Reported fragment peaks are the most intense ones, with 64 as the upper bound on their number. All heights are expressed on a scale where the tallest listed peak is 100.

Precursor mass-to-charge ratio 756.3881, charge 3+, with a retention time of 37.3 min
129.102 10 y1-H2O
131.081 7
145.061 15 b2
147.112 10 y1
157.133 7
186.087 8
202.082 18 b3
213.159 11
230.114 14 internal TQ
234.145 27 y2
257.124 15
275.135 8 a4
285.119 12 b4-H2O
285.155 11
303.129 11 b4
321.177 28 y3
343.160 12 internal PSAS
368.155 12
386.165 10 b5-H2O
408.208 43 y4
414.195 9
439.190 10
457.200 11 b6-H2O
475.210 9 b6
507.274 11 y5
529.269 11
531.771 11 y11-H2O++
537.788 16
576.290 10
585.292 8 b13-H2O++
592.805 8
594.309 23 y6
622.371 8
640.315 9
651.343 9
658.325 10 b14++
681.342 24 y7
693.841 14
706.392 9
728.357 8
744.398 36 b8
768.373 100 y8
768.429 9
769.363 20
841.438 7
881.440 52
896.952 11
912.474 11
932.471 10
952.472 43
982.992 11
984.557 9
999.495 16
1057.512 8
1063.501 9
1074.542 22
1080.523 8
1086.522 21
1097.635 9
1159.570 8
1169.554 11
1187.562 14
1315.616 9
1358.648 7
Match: SGGTTALRPSASTQALSSSVSSSK (confident, 99%)
Modifications: none; Elemental formula: C91H159N29O38; Intensity explained: 47%; Cleavages seen: 14 of 23; From protein: DNA damage-binding protein 1 (DDB1, Q16531); Position in protein: 746-769; Organism: Homo sapiens; Residues whose order the peaks leave open: S1-G2, T5-A6, L7-R8, P9-Q14, A15-L16

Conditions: The sample is from Homo sapiens. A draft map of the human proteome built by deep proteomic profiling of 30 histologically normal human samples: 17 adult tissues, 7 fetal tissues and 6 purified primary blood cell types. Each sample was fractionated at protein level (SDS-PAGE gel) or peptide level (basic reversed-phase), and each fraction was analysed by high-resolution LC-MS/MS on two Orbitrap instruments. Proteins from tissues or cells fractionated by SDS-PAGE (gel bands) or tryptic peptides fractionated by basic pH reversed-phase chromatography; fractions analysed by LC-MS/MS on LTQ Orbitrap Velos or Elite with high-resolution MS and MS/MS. The sample: clinical group: histologically normal; time: adult; material: CD8+ T cells; extract: basic reversed-phase peptide fractionation; method: basic reversed-phase fractionation, LTQ Orbitrap Elite; fraction: 06. Spectra were acquired by HCD fragmentation.